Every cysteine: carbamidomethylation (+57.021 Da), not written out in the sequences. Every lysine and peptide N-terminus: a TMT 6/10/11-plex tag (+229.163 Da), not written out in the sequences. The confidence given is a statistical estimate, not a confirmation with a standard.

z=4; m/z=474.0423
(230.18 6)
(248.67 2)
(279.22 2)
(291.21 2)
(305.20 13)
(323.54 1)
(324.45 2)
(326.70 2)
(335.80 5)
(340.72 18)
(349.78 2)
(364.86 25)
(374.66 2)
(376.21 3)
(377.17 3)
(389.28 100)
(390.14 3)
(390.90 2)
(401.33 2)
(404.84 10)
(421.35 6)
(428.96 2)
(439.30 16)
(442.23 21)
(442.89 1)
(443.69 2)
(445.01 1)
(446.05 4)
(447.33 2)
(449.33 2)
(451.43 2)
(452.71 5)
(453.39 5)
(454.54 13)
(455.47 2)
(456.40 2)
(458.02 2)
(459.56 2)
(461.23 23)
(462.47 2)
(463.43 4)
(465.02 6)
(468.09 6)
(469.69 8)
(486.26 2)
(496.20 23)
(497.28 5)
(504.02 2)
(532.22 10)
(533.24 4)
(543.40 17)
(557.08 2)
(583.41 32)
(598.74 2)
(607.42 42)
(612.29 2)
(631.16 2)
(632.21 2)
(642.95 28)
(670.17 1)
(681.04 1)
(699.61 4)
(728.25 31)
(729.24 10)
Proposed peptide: EHLAQKPVFLPR
ID confidence: 99%
Molecular formula: C83[13C]8H147N21[15N]2O20
Theoretical neutral mass: 1892.1402 Da
Error: -0.0 ppm
Matched intensity: 69%
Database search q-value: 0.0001
Protein: Paired amphipathic helix protein Sin3a (Sin3a, Q60520)
Species: Mus musculus
Observed mass: 1892.140 Da
Order not fixed by the main ion series: E1-H2, P7-V8, F9-R12
Annotation:
(230.18 6) [unknown]
(248.67 2) [unknown]
(279.22 2) [unknown]
(291.21 2) [unknown]
(305.20 13) [b3^2]
(323.54 1) [unknown]
(324.45 2) [unknown]
(326.70 2) [unknown]
(335.80 5) [unknown]
(340.72 18) [b4^2]
(349.78 2) [unknown]
(364.86 25) [y6^2]
(374.66 2) [unknown]
(376.21 3) [unknown]
(377.17 3) [unknown]
(389.28 100) [b6^3]
(390.14 3) [unknown]
(390.90 2) [unknown]
(401.33 2) [unknown]
(404.84 10) [b5^2]
(421.35 6) [unknown]
(428.96 2) [unknown]
(439.30 16) [unknown]
(442.23 21) [unknown]
(442.89 1) [unknown]
(443.69 2) [unknown]
(445.01 1) [unknown]
(446.05 4) [unknown]
(447.33 2) [unknown]
(449.33 2) [unknown]
(451.43 2) [unknown]
(452.71 5) [unknown]
(453.39 5) [unknown]
(454.54 13) [b8^3]
(455.47 2) [unknown]
(456.40 2) [unknown]
(458.02 2) [unknown]
(459.56 2) [unknown]
(461.23 23) [unknown]
(462.47 2) [unknown]
(463.43 4) [unknown]
(465.02 6) [unknown]
(468.09 6) [unknown]
(469.69 8) [parent-H2O^4]
(486.26 2) [unknown]
(496.20 23) [b2]
(497.28 5) [b2 isotope]
(504.02 2) [unknown]
(532.22 10) [y4]
(533.24 4) [y4 isotope]
(543.40 17) [y7^2]
(557.08 2) [unknown]
(583.41 32) [b6^2]
(598.74 2) [unknown]
(607.42 42) [y8^2]
(612.29 2) [unknown]
(631.16 2) [unknown]
(632.21 2) [unknown]
(642.95 28) [y9^2]
(670.17 1) [unknown]
(681.04 1) [unknown]
(699.61 4) [y10^2]
(728.25 31) [y6]
(729.24 10) [y6 isotope]

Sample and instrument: The origin of the sample is Mus musculus. Digestion enzyme: trypsin. Fragmentation = CID. The fragment scans are low resolution (about ±0.5 m/z).